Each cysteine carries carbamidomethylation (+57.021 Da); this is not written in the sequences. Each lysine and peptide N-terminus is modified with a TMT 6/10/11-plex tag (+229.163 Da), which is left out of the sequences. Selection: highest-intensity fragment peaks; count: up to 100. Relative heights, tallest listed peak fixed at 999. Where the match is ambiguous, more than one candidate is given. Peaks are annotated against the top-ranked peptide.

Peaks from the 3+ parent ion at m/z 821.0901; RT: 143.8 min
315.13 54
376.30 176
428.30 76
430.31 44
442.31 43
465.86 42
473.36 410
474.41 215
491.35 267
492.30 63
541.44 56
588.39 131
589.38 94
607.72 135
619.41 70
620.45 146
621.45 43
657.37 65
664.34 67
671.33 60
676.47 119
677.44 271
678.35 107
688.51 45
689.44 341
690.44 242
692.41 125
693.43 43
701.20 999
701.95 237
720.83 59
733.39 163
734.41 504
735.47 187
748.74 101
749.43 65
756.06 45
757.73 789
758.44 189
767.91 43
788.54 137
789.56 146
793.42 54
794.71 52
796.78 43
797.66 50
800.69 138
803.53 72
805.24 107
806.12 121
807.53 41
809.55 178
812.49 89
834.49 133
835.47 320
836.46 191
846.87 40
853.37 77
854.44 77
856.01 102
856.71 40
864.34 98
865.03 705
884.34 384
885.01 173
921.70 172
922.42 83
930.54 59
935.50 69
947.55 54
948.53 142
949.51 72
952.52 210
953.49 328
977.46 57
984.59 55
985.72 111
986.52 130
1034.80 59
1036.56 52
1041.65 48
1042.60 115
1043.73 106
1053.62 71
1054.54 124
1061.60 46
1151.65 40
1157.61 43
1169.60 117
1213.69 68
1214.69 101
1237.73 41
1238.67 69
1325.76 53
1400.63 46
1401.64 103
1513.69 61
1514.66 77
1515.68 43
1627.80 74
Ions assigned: y1 (376.30); y2 (491.35); y3 (620.45); y4 (677.44); y5 (734.41); y6 (835.47); y7 (948.53); y8 (1061.60); b2 (430.31); b4 (692.41); b5 (793.42); b7 (1036.56); b9 (1237.73); b9++ (619.41); b10 (1400.63); b10++ (701.20); b11 (1513.69); b11++ (757.73); b13++ (864.34); b15++ (921.70); y2-H2O (473.36); y7-H2O (930.54); b12-H2O++ (805.24); b14-H2O++ (884.34); y2 13C (492.30); y3 13C (621.45); y4 13C (678.35); b4 13C (693.43); y5 13C (735.47); y6 13C (836.46); y7 13C (949.51)
Leading candidate: TVDFTQDSNYLLTGGQ[+0.9840]DK
Estimated confidence: 65%
Other candidates: TVDFTQDSN[+0.9840]YLLTGGQDK 25%
The site of the modification is ambiguous.
Protein match: Serine-threonine kinase receptor-associated protein (STRAP, Q9Y3F4)
Position in protein: 105-122
Taxon: Homo sapiens

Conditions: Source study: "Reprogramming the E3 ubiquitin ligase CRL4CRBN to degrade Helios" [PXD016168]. The sample analysed here came from Homo sapiens. Conditions of this sample: run type: fraction series; strain: Jurkat; material: cells; health: T-cell acute lymphoblastic leukemia cell line; time: 4 hours; tmt channels: vehicle (DMSO) x3, ALV1 1 µM, ALV2 1 µM; fraction: 8. Protease for the digest: trypsin. Tandem mass spectra were obtained on Orbitrap Fusion Lumos by means of CID fragmentation. MS2 resolution: low (0.5 m/z tolerance).